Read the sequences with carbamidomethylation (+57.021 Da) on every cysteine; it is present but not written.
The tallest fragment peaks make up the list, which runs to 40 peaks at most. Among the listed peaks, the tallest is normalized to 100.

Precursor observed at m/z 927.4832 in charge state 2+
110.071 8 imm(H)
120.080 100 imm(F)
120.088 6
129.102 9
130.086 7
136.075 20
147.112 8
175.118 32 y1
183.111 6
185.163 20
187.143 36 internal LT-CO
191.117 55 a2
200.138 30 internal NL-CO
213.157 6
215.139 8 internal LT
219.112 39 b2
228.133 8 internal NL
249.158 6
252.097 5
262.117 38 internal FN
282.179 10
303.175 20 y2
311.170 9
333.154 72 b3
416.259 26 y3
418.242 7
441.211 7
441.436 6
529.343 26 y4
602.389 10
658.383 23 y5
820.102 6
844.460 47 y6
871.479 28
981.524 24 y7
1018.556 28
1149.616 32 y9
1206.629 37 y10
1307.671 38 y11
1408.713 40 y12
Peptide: AFNLTTGPAHWELLQR
Estimated probability: 99%
Chemical formula: C85H128N24O23; Theoretical neutral mass: 1852.9584 Da; Explained intensity: 78%; Backbone bonds with an ion: 13 of 15; Protein's organism: Homo sapiens

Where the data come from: The sample material stems from Homo sapiens. Fragmentation: HCD.